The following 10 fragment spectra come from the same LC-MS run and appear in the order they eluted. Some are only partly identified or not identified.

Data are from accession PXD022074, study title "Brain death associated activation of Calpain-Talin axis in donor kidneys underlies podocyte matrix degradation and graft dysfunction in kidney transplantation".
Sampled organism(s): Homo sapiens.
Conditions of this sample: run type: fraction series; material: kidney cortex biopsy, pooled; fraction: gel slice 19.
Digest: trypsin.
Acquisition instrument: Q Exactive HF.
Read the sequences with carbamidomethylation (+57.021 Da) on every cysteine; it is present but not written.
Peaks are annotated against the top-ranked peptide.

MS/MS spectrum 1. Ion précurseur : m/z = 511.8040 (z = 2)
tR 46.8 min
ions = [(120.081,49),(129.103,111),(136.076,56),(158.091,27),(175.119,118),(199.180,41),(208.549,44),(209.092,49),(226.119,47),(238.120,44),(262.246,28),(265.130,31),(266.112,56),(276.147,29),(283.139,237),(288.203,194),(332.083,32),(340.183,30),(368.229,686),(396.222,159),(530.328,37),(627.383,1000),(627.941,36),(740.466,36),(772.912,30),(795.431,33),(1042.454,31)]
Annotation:
y1 +R	175.119
y2 +L	288.203
y4 +LE	530.328
y5 +P	627.383
y6 +I	740.466
b2 +KN[Ammonia-loss]	226.119
b3 +G	283.139
b4 +I	396.222
y1-NH3	158.091
b2-NH3	209.092
b3-H2O	265.130
b3-NH3	266.112
a4	368.229
Possible identities:
1. KN[Ammonia-loss]GIPLELR (75%)
2. other (25%)

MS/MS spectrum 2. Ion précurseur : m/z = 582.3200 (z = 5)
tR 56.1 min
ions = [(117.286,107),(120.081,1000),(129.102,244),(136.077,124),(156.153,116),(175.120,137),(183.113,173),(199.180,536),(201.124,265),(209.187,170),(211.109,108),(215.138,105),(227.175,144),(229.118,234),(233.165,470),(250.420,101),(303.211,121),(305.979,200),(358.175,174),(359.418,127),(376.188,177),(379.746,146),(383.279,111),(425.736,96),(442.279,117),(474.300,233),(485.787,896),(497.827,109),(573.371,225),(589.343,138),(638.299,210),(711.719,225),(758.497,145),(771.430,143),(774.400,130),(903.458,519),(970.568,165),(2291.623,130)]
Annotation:
y1 +R	175.120
y4 +VLS	474.300
y5 +V	573.371
y7 +GK	758.497
y7 2+	379.746
y9 +PD	970.568
y9 2+	485.787
y20 3+	711.719
b2 +EV	229.118
b3 +F	376.188
b7	774.400
b2-H2O	211.109
b3-H2O	358.175
a2	201.124
imm(F)	120.081
Possible identities:
1. EVFLPSTPGLGMHVEVKDPDGKVVLSR as its M+1 isotope (90%)
Bond coverage: 8 of 26
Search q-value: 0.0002
Order taken from the database: E1-V2, L4-T7, P8-D18, P19-D20, G21-K22, V24-S26

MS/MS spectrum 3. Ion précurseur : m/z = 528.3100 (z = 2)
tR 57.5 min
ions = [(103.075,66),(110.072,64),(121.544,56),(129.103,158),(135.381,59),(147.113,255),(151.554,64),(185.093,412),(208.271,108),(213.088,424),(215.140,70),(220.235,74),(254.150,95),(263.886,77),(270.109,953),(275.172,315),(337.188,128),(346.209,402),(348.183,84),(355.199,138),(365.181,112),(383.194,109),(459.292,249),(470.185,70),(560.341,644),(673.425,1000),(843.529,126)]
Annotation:
y1 +K	147.113
y3 +GA	275.172
y4 +A	346.209
y5 +L	459.292
y6 +T	560.341
y7 +L	673.425
y9 +GL	843.529
b2 +[Delta:H(2)C(2)]-EG	213.088
b3 +G	270.109
b4 +L	383.194
y1-H2O	129.103
b4-H2O	365.181
a2	185.093
a4	355.199
LT internal	215.140
Possible identities:
1. [Delta:H(2)C(2)]-EGGLLTLAGAK (90%)
Bond coverage: 8 of 10
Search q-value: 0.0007
Order taken from the database: E1-G2, G9-A10

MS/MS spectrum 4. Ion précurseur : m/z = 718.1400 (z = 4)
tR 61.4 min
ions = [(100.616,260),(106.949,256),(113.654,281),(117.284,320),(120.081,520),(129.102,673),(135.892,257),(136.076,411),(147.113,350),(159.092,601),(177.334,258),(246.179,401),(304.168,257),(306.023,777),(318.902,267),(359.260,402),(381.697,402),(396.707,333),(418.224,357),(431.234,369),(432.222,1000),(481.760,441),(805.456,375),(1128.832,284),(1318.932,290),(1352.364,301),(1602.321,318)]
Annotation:
y1 +K	147.113
y2 +V	246.179
y3 +I	359.260
y6 +PYW	805.456
b7 2+	396.707
b8 2+ +A	432.222
b9 2+ +V	481.760
y1-H2O	129.102
imm(Y)	136.076
imm(W)	159.092
Possible identities:
1. TPDKVNHAVLAVGYGEKN[Deamidated]GIPYWIVK (50%)
2. TPDKVNHAVLAVGYGEKNGIPYWIVK as its M+1 isotope (40%)
A deamidated peptide is hard to tell from a heavier isotope of the unmodified one.

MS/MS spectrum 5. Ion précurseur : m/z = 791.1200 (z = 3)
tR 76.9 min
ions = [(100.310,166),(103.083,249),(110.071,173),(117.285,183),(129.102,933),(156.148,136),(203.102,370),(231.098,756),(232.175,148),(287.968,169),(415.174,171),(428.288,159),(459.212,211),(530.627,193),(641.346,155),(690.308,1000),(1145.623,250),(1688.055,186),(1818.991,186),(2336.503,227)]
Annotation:
y6	690.308
y10	1145.623
b2 +TE	231.098
b4 +LD	459.212
y1-H2O	129.102
a2	203.102
Possible identities:
1. TELDILKLWILTKLPGEMEK as its M+1 isotope (60%)
2. other (40%)

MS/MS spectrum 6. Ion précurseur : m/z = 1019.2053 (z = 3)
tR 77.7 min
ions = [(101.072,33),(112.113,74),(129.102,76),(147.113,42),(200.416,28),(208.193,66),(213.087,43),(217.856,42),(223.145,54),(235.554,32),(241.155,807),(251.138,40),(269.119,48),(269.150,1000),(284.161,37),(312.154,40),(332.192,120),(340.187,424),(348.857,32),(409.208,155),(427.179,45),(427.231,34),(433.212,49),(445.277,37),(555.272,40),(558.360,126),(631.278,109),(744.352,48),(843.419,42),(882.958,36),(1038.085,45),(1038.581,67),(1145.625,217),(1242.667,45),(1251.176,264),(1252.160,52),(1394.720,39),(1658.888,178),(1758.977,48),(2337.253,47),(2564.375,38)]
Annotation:
y1 +K	147.113
y3 +NA	332.192
y4 +I	445.277
y4 2+	223.145
y5 +I	558.360
y10	1145.625
y16	1658.888
y20 2+	1038.085
y24 2+	1251.176
b2 +[Delta:H(2)C(2)]-EL	269.150
b3 +A	340.187
b5 +SQ	555.272
y1-H2O	129.102
y24-NH3 2+	1242.667
b2-H2O	251.138
b4-H2O	409.208
a2	241.155
PD internal	213.087
PDV internal	312.154
PDVD internal	427.179
imm(Q)	101.072
y20 2+ M+1	1038.581
Possible identities:
1. [Delta:H(2)C(2)]-ELASQPDVDGFLVGGASLKPEFVDIINAK (40%)
2. other (60%)

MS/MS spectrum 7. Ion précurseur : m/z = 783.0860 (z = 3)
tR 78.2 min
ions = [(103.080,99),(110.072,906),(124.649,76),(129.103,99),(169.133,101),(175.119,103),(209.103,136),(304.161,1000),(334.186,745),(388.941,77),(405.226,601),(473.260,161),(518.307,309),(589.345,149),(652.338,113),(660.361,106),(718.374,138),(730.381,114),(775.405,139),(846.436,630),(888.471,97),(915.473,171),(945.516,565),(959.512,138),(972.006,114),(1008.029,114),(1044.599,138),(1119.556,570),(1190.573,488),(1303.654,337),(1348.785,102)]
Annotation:
y1 +R	175.119
y2 +E	304.161
y5 +KLD	660.361
y7 +GE	846.436
y8 +I	959.512
y9 +C	1119.556
y10 +A	1190.573
y11 +I	1303.654
y11 2+	652.338
y13 2+ +GV	730.381
y17 2+	915.473
y18 2+ +L	972.006
b3 +[Delta:H(2)C(2)]-VAH	334.186
b4 +A	405.226
b5 +L	518.307
b6 +A	589.345
b8 +EG	775.405
b10 +LG	945.516
b10 2+	473.260
b11 +V	1044.599
a2	169.133
AH internal	209.103
imm(H)	110.072
Possible identities:
1. [Delta:H(2)C(2)]-VAHALAEGLGVIACIGEKLDER (90%)
Bond coverage: 15 of 21
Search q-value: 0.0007
Order taken from the database: V1-H3, E7-G8, G16-E17, K18-D20

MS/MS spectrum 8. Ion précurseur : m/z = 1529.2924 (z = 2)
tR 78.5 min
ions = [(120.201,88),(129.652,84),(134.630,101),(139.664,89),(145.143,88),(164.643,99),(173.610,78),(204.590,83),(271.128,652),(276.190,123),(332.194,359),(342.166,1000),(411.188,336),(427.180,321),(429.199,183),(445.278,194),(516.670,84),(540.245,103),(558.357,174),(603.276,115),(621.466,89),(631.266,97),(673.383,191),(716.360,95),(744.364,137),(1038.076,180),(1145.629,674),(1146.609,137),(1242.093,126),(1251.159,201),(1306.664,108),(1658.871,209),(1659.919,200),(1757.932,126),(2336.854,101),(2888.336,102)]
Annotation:
y3 +NAK	332.194
y4 +I	445.278
y5 +I	558.357
y6 +D	673.383
y10	1145.629
y20 2+	1038.076
y24 2+	1251.159
b2 +[Formyl]-EL	271.128
b3 +A	342.166
b4 +S	429.199
y25-NH3 2+	1306.664
b4-H2O	411.188
b24-NH3 2+	1242.093
PDVD internal	427.180
Possible identities:
1. [Formyl]-ELASQPDVDGFLVGGASLKPEFVDIINAK (40%)
2. other (60%)

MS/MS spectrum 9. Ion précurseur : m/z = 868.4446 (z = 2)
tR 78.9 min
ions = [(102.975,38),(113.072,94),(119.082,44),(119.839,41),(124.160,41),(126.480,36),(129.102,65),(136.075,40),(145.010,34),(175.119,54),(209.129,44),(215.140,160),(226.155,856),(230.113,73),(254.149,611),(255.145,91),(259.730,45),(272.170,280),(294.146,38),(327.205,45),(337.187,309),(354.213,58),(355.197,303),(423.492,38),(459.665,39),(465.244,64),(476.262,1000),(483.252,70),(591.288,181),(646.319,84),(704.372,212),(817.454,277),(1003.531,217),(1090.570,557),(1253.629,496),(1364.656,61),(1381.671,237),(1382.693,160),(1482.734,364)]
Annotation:
y1 +R	175.119
y2 +P	272.170
y4 +GF	476.262
y5 +D	591.288
y6 +L	704.372
y7 +L	817.454
y8 +W	1003.531
y9 +S	1090.570
y10 +Y	1253.629
y11 +Q	1381.671
y12 +T	1482.734
b2 +[Delta:H(2)C(2)]-NL	254.149
b3 +T	355.197
b4 +Q	483.252
b5 +Y	646.319
y2-NH3	255.145
y11-NH3	1364.656
b3-H2O	337.187
b4-H2O	465.244
a1	113.072
a2	226.155
a3	327.205
LT internal	215.140
TQ internal	230.113
imm(Y)	136.075
Possible identities:
1. [Delta:H(2)C(2)]-NLTQYSWLLDGFPR (85%)
2. other (15%)
Bond coverage: 11 of 13
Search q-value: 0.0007
Order taken from the database: N1-L2, G11-F12

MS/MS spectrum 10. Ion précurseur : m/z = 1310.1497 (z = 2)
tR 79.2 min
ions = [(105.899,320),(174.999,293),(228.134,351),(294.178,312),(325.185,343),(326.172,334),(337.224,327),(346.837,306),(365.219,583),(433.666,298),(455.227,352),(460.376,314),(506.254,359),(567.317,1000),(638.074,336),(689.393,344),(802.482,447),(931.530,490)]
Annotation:
b3 +[Delta:H(2)C(2)]-LGP	294.178
b4 +A	365.219
b7 +PLN	689.393
b8 +L	802.482
b9 +E	931.530
a4	337.224
PLN internal	325.185
EVP internal	326.172
PLNLE internal	567.317
Possible identities:
1. [Delta:H(2)C(2)]-LGPAPLNLEVPTYEFTSDDM[Oxidation]VIVG (40%)
2. other (60%)